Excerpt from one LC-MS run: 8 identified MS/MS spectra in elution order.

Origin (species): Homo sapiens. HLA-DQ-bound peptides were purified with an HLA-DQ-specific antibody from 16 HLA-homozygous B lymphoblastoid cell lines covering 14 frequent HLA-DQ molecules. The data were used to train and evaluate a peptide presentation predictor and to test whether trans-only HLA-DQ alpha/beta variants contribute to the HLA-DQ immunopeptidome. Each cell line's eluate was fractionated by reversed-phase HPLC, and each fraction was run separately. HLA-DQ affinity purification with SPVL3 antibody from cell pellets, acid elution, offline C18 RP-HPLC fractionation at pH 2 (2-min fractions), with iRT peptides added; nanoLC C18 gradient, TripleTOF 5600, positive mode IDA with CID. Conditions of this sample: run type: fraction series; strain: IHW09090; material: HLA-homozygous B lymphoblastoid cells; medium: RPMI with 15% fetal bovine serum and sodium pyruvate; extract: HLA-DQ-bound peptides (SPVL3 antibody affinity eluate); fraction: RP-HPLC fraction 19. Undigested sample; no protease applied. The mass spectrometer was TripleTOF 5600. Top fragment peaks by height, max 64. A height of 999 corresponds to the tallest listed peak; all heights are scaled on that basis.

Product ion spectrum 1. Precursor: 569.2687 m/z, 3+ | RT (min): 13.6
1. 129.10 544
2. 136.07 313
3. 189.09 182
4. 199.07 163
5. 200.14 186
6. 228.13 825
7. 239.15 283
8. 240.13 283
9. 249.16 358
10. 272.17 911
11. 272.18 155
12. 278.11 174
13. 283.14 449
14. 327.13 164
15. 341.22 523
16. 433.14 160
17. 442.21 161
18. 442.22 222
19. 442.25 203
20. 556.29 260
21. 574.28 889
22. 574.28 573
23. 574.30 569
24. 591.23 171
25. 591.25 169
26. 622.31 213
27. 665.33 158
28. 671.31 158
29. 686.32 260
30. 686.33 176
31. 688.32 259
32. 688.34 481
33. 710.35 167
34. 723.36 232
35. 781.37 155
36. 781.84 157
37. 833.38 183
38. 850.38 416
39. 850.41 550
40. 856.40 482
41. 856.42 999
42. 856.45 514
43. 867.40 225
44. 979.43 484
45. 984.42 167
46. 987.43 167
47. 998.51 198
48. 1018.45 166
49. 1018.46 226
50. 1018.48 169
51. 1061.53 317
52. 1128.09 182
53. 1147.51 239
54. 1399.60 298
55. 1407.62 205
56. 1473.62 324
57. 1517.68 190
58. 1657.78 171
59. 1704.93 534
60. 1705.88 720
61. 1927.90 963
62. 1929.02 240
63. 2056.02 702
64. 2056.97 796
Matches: {"INIYNCEPANPSEKN": "90%"}
Modifications: none | Error: +3.8 ppm
Fragment matches:
1. 129.10 544 [unknown]
2. 136.07 313 [imm Y]
3. 189.09 182 [unknown]
4. 199.07 163 [unknown]
5. 200.14 186 [a2]
6. 228.13 825 [b2]
7. 239.15 283 [unknown]
8. 240.13 283 [unknown]
9. 249.16 358 [unknown]
10. 272.17 911 [unknown]
11. 272.18 155 [unknown]
12. 278.11 174 [unknown]
13. 283.14 449 [internal PAN]
14. 327.13 164 [unknown]
15. 341.22 523 [b3]
16. 433.14 160 [unknown]
17. 442.21 161 [unknown]
18. 442.22 222 [unknown]
19. 442.25 203 [unknown]
20. 556.29 260 [unknown]
21. 574.28 889 [unknown]
22. 574.28 573 [y5]
23. 574.30 569 [unknown]
24. 591.23 171 [unknown]
25. 591.25 169 [unknown]
26. 622.31 213 [unknown]
27. 665.33 158 [unknown]
28. 671.31 158 [y6-NH3]
29. 686.32 260 [unknown]
30. 686.33 176 [unknown]
31. 688.32 259 [y6]
32. 688.34 481 [unknown]
33. 710.35 167 [unknown]
34. 723.36 232 [unknown]
35. 781.37 155 [unknown]
36. 781.84 157 [unknown]
37. 833.38 183 [unknown]
38. 850.38 416 [b7]
39. 850.41 550 [unknown]
40. 856.40 482 [unknown]
41. 856.42 999 [y8]
42. 856.45 514 [unknown]
43. 867.40 225 [unknown]
44. 979.43 484 [unknown]
45. 984.42 167 [unknown]
46. 987.43 167 [unknown]
47. 998.51 198 [unknown]
48. 1018.45 166 [unknown]
49. 1018.46 226 [b9]
50. 1018.48 169 [unknown]
51. 1061.53 317 [unknown]
52. 1128.09 182 [unknown]
53. 1147.51 239 [unknown]
54. 1399.60 298 [unknown]
55. 1407.62 205 [unknown]
56. 1473.62 324 [unknown]
57. 1517.68 190 [unknown]
58. 1657.78 171 [unknown]
59. 1704.93 534 [unknown]
60. 1705.88 720 [unknown]
61. 1927.90 963 [unknown]
62. 1929.02 240 [unknown]
63. 2056.02 702 [unknown]
64. 2056.97 796 [unknown]

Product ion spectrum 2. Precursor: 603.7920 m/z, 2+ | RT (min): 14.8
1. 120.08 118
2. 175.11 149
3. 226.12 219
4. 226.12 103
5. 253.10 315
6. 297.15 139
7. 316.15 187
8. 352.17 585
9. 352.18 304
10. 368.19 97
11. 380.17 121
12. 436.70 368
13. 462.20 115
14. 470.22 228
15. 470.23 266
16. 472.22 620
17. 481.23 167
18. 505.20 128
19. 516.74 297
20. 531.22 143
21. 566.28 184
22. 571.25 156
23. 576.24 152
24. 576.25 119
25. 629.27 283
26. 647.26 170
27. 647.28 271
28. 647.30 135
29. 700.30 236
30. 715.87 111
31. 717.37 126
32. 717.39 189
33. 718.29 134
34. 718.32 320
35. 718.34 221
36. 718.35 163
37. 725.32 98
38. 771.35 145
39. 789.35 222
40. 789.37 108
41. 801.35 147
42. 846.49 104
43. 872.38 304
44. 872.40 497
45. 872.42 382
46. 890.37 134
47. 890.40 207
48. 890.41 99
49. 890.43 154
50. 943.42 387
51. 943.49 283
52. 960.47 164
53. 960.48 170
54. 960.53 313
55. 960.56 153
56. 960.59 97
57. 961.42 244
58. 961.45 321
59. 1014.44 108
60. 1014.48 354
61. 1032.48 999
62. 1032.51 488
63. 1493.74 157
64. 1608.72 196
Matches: {"FGGDGAAAAATAAVG": "99%"}
Modifications: none | Error: +1.5 ppm
Fragment matches:
1. 120.08 118 [imm F]
2. 175.11 149 [y2]
3. 226.12 219 [unknown]
4. 226.12 103 [unknown]
5. 253.10 315 [unknown]
6. 297.15 139 [unknown]
7. 316.15 187 [unknown]
8. 352.17 585 [unknown]
9. 352.18 304 [unknown]
10. 368.19 97 [unknown]
11. 380.17 121 [unknown]
12. 436.70 368 [unknown]
13. 462.20 115 [unknown]
14. 470.22 228 [unknown]
15. 470.23 266 [unknown]
16. 472.22 620 [unknown]
17. 481.23 167 [unknown]
18. 505.20 128 [b6]
19. 516.74 297 [unknown]
20. 531.22 143 [unknown]
21. 566.28 184 [unknown]
22. 571.25 156 [unknown]
23. 576.24 152 [b7]
24. 576.25 119 [unknown]
25. 629.27 283 [b8-H2O]
26. 647.26 170 [unknown]
27. 647.28 271 [b8]
28. 647.30 135 [unknown]
29. 700.30 236 [b9-H2O]
30. 715.87 111 [unknown]
31. 717.37 126 [unknown]
32. 717.39 189 [unknown]
33. 718.29 134 [unknown]
34. 718.32 320 [b9]
35. 718.34 221 [unknown]
36. 718.35 163 [unknown]
37. 725.32 98 [unknown]
38. 771.35 145 [b10-H2O]
39. 789.35 222 [b10]
40. 789.37 108 [unknown]
41. 801.35 147 [unknown]
42. 846.49 104 [unknown]
43. 872.38 304 [unknown]
44. 872.40 497 [b11-H2O]
45. 872.42 382 [unknown]
46. 890.37 134 [unknown]
47. 890.40 207 [b11]
48. 890.41 99 [unknown]
49. 890.43 154 [unknown]
50. 943.42 387 [b12-H2O]
51. 943.49 283 [unknown]
52. 960.47 164 [unknown]
53. 960.48 170 [unknown]
54. 960.53 313 [unknown]
55. 960.56 153 [unknown]
56. 960.59 97 [unknown]
57. 961.42 244 [unknown]
58. 961.45 321 [b12]
59. 1014.44 108 [unknown]
60. 1014.48 354 [b13-H2O]
61. 1032.48 999 [b13]
62. 1032.51 488 [unknown]
63. 1493.74 157 [unknown]
64. 1608.72 196 [unknown]

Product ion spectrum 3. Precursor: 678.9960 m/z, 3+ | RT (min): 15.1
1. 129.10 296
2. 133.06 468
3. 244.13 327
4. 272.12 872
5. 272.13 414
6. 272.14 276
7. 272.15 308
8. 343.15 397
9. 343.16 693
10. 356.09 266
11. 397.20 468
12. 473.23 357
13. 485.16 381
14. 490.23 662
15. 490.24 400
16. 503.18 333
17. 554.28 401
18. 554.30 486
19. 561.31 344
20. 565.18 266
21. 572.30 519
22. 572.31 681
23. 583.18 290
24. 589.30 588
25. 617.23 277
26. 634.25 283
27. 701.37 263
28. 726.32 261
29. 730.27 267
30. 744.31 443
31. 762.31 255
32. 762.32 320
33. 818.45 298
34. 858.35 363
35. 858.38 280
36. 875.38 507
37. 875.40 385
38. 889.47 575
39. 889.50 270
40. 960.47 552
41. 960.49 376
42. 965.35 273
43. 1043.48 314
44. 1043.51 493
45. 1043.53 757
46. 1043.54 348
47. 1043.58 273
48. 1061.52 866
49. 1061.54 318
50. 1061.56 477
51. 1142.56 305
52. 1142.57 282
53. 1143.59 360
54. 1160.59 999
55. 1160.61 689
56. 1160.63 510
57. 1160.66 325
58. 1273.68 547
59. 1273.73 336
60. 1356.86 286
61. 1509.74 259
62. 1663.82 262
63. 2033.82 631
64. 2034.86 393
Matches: {"GDVAFVKDQTVIQNTDGNN": "99%"}
Modifications: none | Error: +0.4 ppm
Fragment matches:
1. 129.10 296 [unknown]
2. 133.06 468 [unknown]
3. 244.13 327 [a3]
4. 272.12 872 [b3]
5. 272.13 414 [unknown]
6. 272.14 276 [unknown]
7. 272.15 308 [unknown]
8. 343.15 397 [unknown]
9. 343.16 693 [b4]
10. 356.09 266 [unknown]
11. 397.20 468 [unknown]
12. 473.23 357 [internal KDQT]
13. 485.16 381 [unknown]
14. 490.23 662 [b5]
15. 490.24 400 [unknown]
16. 503.18 333 [y5-NH3]
17. 554.28 401 [unknown]
18. 554.30 486 [unknown]
19. 561.31 344 [unknown]
20. 565.18 266 [unknown]
21. 572.30 519 [b11-NH3++]
22. 572.31 681 [unknown]
23. 583.18 290 [unknown]
24. 589.30 588 [b6]
25. 617.23 277 [unknown]
26. 634.25 283 [y6]
27. 701.37 263 [b13++]
28. 726.32 261 [unknown]
29. 730.27 267 [unknown]
30. 744.31 443 [unknown]
31. 762.31 255 [y7]
32. 762.32 320 [unknown]
33. 818.45 298 [unknown]
34. 858.35 363 [y8-NH3]
35. 858.38 280 [unknown]
36. 875.38 507 [y8]
37. 875.40 385 [unknown]
38. 889.47 575 [unknown]
39. 889.50 270 [unknown]
40. 960.47 552 [b9]
41. 960.49 376 [unknown]
42. 965.35 273 [unknown]
43. 1043.48 314 [unknown]
44. 1043.51 493 [unknown]
45. 1043.53 757 [b10-H2O]
46. 1043.54 348 [unknown]
47. 1043.58 273 [unknown]
48. 1061.52 866 [b10]
49. 1061.54 318 [unknown]
50. 1061.56 477 [unknown]
51. 1142.56 305 [unknown]
52. 1142.57 282 [b11-H2O]
53. 1143.59 360 [unknown]
54. 1160.59 999 [b11]
55. 1160.61 689 [unknown]
56. 1160.63 510 [unknown]
57. 1160.66 325 [unknown]
58. 1273.68 547 [b12]
59. 1273.73 336 [unknown]
60. 1356.86 286 [unknown]
61. 1509.74 259 [unknown]
62. 1663.82 262 [unknown]
63. 2033.82 631 [unknown]
64. 2034.86 393 [unknown]

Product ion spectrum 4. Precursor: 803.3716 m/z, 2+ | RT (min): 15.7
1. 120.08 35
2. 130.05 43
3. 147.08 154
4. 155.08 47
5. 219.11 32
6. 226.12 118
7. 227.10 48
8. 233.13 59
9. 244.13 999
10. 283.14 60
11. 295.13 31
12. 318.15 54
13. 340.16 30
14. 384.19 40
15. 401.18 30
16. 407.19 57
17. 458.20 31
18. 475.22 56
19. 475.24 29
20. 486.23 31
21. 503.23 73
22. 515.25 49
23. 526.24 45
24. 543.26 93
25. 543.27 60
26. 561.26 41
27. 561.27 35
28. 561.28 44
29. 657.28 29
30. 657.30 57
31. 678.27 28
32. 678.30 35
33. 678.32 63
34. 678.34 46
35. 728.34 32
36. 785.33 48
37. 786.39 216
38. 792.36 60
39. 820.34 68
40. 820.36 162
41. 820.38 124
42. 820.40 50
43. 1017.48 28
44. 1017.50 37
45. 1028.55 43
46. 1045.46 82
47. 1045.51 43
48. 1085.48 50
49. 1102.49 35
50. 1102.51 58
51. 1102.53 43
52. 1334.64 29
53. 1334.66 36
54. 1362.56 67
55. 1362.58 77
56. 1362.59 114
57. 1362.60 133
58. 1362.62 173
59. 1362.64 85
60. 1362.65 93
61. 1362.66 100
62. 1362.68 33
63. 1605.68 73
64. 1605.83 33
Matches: {"GPYPQGGYPQGPYPQ": "99%"}
Modifications: none | Error: +1.7 ppm
Fragment matches:
1. 120.08 35 [unknown]
2. 130.05 43 [y1-NH3]
3. 147.08 154 [y1]
4. 155.08 47 [b2]
5. 219.11 32 [unknown]
6. 226.12 118 [y2-H2O]
7. 227.10 48 [y2-NH3]
8. 233.13 59 [unknown]
9. 244.13 999 [y2]
10. 283.14 60 [internal PQG]
11. 295.13 31 [unknown]
12. 318.15 54 [b3]
13. 340.16 30 [internal PQGG]
14. 384.19 40 [unknown]
15. 401.18 30 [unknown]
16. 407.19 57 [y3]
17. 458.20 31 [unknown]
18. 475.22 56 [unknown]
19. 475.24 29 [unknown]
20. 486.23 31 [y4-H2O]
21. 503.23 73 [unknown]
22. 515.25 49 [unknown]
23. 526.24 45 [unknown]
24. 543.26 93 [b5]
25. 543.27 60 [unknown]
26. 561.26 41 [y5]
27. 561.27 35 [unknown]
28. 561.28 44 [unknown]
29. 657.28 29 [unknown]
30. 657.30 57 [b7]
31. 678.27 28 [unknown]
32. 678.30 35 [unknown]
33. 678.32 63 [unknown]
34. 678.34 46 [unknown]
35. 728.34 32 [unknown]
36. 785.33 48 [unknown]
37. 786.39 216 [y7]
38. 792.36 60 [a8]
39. 820.34 68 [unknown]
40. 820.36 162 [b8]
41. 820.38 124 [unknown]
42. 820.40 50 [unknown]
43. 1017.48 28 [a10]
44. 1017.50 37 [unknown]
45. 1028.55 43 [unknown]
46. 1045.46 82 [b10]
47. 1045.51 43 [unknown]
48. 1085.48 50 [unknown]
49. 1102.49 35 [b11]
50. 1102.51 58 [unknown]
51. 1102.53 43 [unknown]
52. 1334.64 29 [unknown]
53. 1334.66 36 [unknown]
54. 1362.56 67 [unknown]
55. 1362.58 77 [unknown]
56. 1362.59 114 [unknown]
57. 1362.60 133 [b13]
58. 1362.62 173 [unknown]
59. 1362.64 85 [unknown]
60. 1362.65 93 [unknown]
61. 1362.66 100 [unknown]
62. 1362.68 33 [unknown]
63. 1605.68 73 [unknown]
64. 1605.83 33 [unknown]

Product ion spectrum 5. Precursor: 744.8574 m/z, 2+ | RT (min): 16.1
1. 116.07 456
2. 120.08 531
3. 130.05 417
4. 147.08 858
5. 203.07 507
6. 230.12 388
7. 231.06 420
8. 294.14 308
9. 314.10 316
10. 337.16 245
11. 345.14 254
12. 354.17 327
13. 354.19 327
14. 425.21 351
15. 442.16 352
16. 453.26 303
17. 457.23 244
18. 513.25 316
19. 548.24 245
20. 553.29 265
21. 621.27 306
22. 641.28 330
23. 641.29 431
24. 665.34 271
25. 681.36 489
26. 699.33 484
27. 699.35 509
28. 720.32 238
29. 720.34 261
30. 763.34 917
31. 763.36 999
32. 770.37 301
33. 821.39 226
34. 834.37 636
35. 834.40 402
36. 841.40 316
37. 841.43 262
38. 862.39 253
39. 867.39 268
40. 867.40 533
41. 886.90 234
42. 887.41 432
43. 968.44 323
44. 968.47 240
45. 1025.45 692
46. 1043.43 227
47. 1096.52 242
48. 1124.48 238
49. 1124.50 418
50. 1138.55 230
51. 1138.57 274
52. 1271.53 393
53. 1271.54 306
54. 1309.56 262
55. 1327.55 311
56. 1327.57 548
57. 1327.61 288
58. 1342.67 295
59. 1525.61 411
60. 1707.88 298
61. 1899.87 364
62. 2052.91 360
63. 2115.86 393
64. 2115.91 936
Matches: {"TADPGAQAQQGLGFQ": "90%"}
Modifications: none | Error: -0.1 ppm
Fragment matches:
1. 116.07 456 [unknown]
2. 120.08 531 [imm F]
3. 130.05 417 [y1-NH3]
4. 147.08 858 [y1]
5. 203.07 507 [unknown]
6. 230.12 388 [unknown]
7. 231.06 420 [unknown]
8. 294.14 308 [y2]
9. 314.10 316 [unknown]
10. 337.16 245 [unknown]
11. 345.14 254 [unknown]
12. 354.17 327 [unknown]
13. 354.19 327 [unknown]
14. 425.21 351 [unknown]
15. 442.16 352 [unknown]
16. 453.26 303 [unknown]
17. 457.23 244 [unknown]
18. 513.25 316 [unknown]
19. 548.24 245 [unknown]
20. 553.29 265 [unknown]
21. 621.27 306 [unknown]
22. 641.28 330 [unknown]
23. 641.29 431 [b7]
24. 665.34 271 [unknown]
25. 681.36 489 [unknown]
26. 699.33 484 [unknown]
27. 699.35 509 [unknown]
28. 720.32 238 [unknown]
29. 720.34 261 [unknown]
30. 763.34 917 [unknown]
31. 763.36 999 [unknown]
32. 770.37 301 [unknown]
33. 821.39 226 [unknown]
34. 834.37 636 [unknown]
35. 834.40 402 [unknown]
36. 841.40 316 [unknown]
37. 841.43 262 [unknown]
38. 862.39 253 [unknown]
39. 867.39 268 [unknown]
40. 867.40 533 [unknown]
41. 886.90 234 [unknown]
42. 887.41 432 [unknown]
43. 968.44 323 [b10]
44. 968.47 240 [unknown]
45. 1025.45 692 [b11]
46. 1043.43 227 [unknown]
47. 1096.52 242 [unknown]
48. 1124.48 238 [unknown]
49. 1124.50 418 [unknown]
50. 1138.55 230 [b12]
51. 1138.57 274 [unknown]
52. 1271.53 393 [unknown]
53. 1271.54 306 [unknown]
54. 1309.56 262 [unknown]
55. 1327.55 311 [unknown]
56. 1327.57 548 [unknown]
57. 1327.61 288 [unknown]
58. 1342.67 295 [unknown]
59. 1525.61 411 [unknown]
60. 1707.88 298 [unknown]
61. 1899.87 364 [unknown]
62. 2052.91 360 [unknown]
63. 2115.86 393 [unknown]
64. 2115.91 936 [unknown]
Likely co-fragmented peptide: DDTQFVRFDSDAASQRM[Oxidation]EP (3+, m/z 744.32): y1 116.07, b2 231.06, y6 763.34, b9 1124.50, y16 1899.87, b18 2115.91

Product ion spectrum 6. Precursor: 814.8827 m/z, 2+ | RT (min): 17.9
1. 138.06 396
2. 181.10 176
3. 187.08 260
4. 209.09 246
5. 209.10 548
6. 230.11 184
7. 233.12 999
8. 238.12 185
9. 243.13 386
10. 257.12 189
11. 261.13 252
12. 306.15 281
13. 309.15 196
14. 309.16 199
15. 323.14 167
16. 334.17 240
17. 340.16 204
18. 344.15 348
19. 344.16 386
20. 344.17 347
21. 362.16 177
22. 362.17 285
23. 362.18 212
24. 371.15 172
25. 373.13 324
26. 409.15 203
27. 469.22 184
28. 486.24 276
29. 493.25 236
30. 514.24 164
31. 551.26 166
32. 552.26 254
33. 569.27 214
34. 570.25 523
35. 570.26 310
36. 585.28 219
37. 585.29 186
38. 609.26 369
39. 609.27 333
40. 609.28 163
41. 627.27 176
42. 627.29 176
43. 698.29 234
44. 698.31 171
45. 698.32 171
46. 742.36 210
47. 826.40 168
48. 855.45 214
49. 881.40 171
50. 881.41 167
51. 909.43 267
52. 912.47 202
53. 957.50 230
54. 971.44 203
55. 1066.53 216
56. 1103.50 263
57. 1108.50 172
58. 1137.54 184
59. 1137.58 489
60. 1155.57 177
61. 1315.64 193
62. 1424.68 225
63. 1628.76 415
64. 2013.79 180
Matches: {"[Gln->pyro-Glu]-QPPYTGAQTQAGQIEG": "90%"}
Modifications: cyclisation to pyroglutamate on the N-terminus | Error: +1.9 ppm
Fragment matches:
1. 138.06 396 [unknown]
2. 181.10 176 [unknown]
3. 187.08 260 [unknown]
4. 209.09 246 [unknown]
5. 209.10 548 [b2]
6. 230.11 184 [unknown]
7. 233.12 999 [unknown]
8. 238.12 185 [unknown]
9. 243.13 386 [unknown]
10. 257.12 189 [unknown]
11. 261.13 252 [unknown]
12. 306.15 281 [b3]
13. 309.15 196 [unknown]
14. 309.16 199 [unknown]
15. 323.14 167 [unknown]
16. 334.17 240 [unknown]
17. 340.16 204 [unknown]
18. 344.15 348 [unknown]
19. 344.16 386 [unknown]
20. 344.17 347 [unknown]
21. 362.16 177 [unknown]
22. 362.17 285 [unknown]
23. 362.18 212 [unknown]
24. 371.15 172 [unknown]
25. 373.13 324 [unknown]
26. 409.15 203 [unknown]
27. 469.22 184 [unknown]
28. 486.24 276 [unknown]
29. 493.25 236 [unknown]
30. 514.24 164 [unknown]
31. 551.26 166 [unknown]
32. 552.26 254 [unknown]
33. 569.27 214 [unknown]
34. 570.25 523 [unknown]
35. 570.26 310 [b5]
36. 585.28 219 [unknown]
37. 585.29 186 [unknown]
38. 609.26 369 [unknown]
39. 609.27 333 [b6-H2O]
40. 609.28 163 [unknown]
41. 627.27 176 [b6]
42. 627.29 176 [unknown]
43. 698.29 234 [unknown]
44. 698.31 171 [b7]
45. 698.32 171 [unknown]
46. 742.36 210 [unknown]
47. 826.40 168 [unknown]
48. 855.45 214 [unknown]
49. 881.40 171 [unknown]
50. 881.41 167 [unknown]
51. 909.43 267 [b9-H2O]
52. 912.47 202 [unknown]
53. 957.50 230 [unknown]
54. 971.44 203 [unknown]
55. 1066.53 216 [unknown]
56. 1103.50 263 [unknown]
57. 1108.50 172 [b11-H2O]
58. 1137.54 184 [unknown]
59. 1137.58 489 [unknown]
60. 1155.57 177 [unknown]
61. 1315.64 193 [unknown]
62. 1424.68 225 [b14]
63. 1628.76 415 [p]
64. 2013.79 180 [unknown]

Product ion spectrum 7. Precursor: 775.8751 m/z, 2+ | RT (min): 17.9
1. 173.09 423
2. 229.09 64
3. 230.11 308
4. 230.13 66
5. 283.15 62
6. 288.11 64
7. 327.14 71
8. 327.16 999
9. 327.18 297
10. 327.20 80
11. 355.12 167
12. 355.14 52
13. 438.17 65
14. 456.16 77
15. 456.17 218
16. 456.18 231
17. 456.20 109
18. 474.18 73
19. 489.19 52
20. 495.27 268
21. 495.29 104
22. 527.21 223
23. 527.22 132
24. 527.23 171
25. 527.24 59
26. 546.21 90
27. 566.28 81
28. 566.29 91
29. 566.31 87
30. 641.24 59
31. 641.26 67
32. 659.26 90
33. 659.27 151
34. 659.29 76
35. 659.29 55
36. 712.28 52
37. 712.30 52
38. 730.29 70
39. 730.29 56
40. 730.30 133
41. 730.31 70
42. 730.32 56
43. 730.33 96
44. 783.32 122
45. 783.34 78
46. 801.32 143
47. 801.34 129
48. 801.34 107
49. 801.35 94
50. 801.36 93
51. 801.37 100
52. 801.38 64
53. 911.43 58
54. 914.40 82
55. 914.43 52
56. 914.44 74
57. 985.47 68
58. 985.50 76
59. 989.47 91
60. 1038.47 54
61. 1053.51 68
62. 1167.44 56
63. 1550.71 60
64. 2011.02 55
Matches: {"[Acetyl]-ADSGTAGGAALAAPAPGPG": "99%"}
Modifications: acetylation on the N-terminus | Error: -1.0 ppm
Fragment matches:
1. 173.09 423 [y2]
2. 229.09 64 [b2]
3. 230.11 308 [y3]
4. 230.13 66 [unknown]
5. 283.15 62 [unknown]
6. 288.11 64 [a3]
7. 327.14 71 [unknown]
8. 327.16 999 [y4]
9. 327.18 297 [unknown]
10. 327.20 80 [unknown]
11. 355.12 167 [b4-H2O]
12. 355.14 52 [unknown]
13. 438.17 65 [unknown]
14. 456.16 77 [unknown]
15. 456.17 218 [b5-H2O]
16. 456.18 231 [unknown]
17. 456.20 109 [unknown]
18. 474.18 73 [b5]
19. 489.19 52 [unknown]
20. 495.27 268 [unknown]
21. 495.29 104 [unknown]
22. 527.21 223 [b6-H2O]
23. 527.22 132 [unknown]
24. 527.23 171 [unknown]
25. 527.24 59 [unknown]
26. 546.21 90 [unknown]
27. 566.28 81 [unknown]
28. 566.29 91 [y7]
29. 566.31 87 [unknown]
30. 641.24 59 [unknown]
31. 641.26 67 [b8-H2O]
32. 659.26 90 [b8]
33. 659.27 151 [unknown]
34. 659.29 76 [unknown]
35. 659.29 55 [unknown]
36. 712.28 52 [b9-H2O]
37. 712.30 52 [unknown]
38. 730.29 70 [unknown]
39. 730.29 56 [unknown]
40. 730.30 133 [b9]
41. 730.31 70 [unknown]
42. 730.32 56 [unknown]
43. 730.33 96 [unknown]
44. 783.32 122 [b10-H2O]
45. 783.34 78 [unknown]
46. 801.32 143 [unknown]
47. 801.34 129 [b10]
48. 801.34 107 [unknown]
49. 801.35 94 [unknown]
50. 801.36 93 [unknown]
51. 801.37 100 [unknown]
52. 801.38 64 [unknown]
53. 911.43 58 [unknown]
54. 914.40 82 [unknown]
55. 914.43 52 [b11]
56. 914.44 74 [unknown]
57. 985.47 68 [b12]
58. 985.50 76 [unknown]
59. 989.47 91 [unknown]
60. 1038.47 54 [b13-H2O]
61. 1053.51 68 [unknown]
62. 1167.44 56 [unknown]
63. 1550.71 60 [unknown]
64. 2011.02 55 [unknown]

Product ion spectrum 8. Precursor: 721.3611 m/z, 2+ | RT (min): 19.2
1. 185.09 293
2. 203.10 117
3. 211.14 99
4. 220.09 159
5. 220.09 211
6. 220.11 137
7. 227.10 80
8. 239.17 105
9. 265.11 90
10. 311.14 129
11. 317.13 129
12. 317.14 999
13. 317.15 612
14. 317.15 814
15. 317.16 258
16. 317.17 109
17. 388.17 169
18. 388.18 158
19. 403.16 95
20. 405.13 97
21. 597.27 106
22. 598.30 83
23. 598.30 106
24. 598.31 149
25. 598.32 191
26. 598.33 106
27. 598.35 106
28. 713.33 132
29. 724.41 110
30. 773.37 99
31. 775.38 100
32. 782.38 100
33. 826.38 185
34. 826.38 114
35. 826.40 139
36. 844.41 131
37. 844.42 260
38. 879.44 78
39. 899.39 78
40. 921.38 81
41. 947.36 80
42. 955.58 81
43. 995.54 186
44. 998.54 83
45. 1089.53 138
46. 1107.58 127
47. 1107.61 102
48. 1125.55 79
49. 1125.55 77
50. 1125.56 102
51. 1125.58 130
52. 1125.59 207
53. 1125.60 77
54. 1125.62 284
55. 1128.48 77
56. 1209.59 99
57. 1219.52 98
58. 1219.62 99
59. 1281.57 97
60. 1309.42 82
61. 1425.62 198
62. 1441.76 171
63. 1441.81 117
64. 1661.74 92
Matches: {"LTLDEGGSAPLAPSN": "90%"}
Modifications: none | Error: -1.4 ppm
Fragment matches:
1. 185.09 293 [unknown]
2. 203.10 117 [unknown]
3. 211.14 99 [unknown]
4. 220.09 159 [unknown]
5. 220.09 211 [y2]
6. 220.11 137 [unknown]
7. 227.10 80 [unknown]
8. 239.17 105 [unknown]
9. 265.11 90 [unknown]
10. 311.14 129 [unknown]
11. 317.13 129 [unknown]
12. 317.14 999 [unknown]
13. 317.15 612 [y3]
14. 317.15 814 [unknown]
15. 317.16 258 [unknown]
16. 317.17 109 [unknown]
17. 388.17 169 [unknown]
18. 388.18 158 [y4]
19. 403.16 95 [unknown]
20. 405.13 97 [unknown]
21. 597.27 106 [unknown]
22. 598.30 83 [unknown]
23. 598.30 106 [unknown]
24. 598.31 149 [unknown]
25. 598.32 191 [y6]
26. 598.33 106 [unknown]
27. 598.35 106 [unknown]
28. 713.33 132 [unknown]
29. 724.41 110 [unknown]
30. 773.37 99 [b8]
31. 775.38 100 [unknown]
32. 782.38 100 [unknown]
33. 826.38 185 [unknown]
34. 826.38 114 [unknown]
35. 826.40 139 [b9-H2O]
36. 844.41 131 [b9]
37. 844.42 260 [unknown]
38. 879.44 78 [unknown]
39. 899.39 78 [unknown]
40. 921.38 81 [unknown]
41. 947.36 80 [unknown]
42. 955.58 81 [unknown]
43. 995.54 186 [unknown]
44. 998.54 83 [unknown]
45. 1089.53 138 [unknown]
46. 1107.58 127 [b12-H2O]
47. 1107.61 102 [unknown]
48. 1125.55 79 [unknown]
49. 1125.55 77 [unknown]
50. 1125.56 102 [unknown]
51. 1125.58 130 [b12]
52. 1125.59 207 [unknown]
53. 1125.60 77 [unknown]
54. 1125.62 284 [unknown]
55. 1128.48 77 [unknown]
56. 1209.59 99 [y13-H2O]
57. 1219.52 98 [unknown]
58. 1219.62 99 [unknown]
59. 1281.57 97 [unknown]
60. 1309.42 82 [unknown]
61. 1425.62 198 [unknown]
62. 1441.76 171 [unknown]
63. 1441.81 117 [unknown]
64. 1661.74 92 [unknown]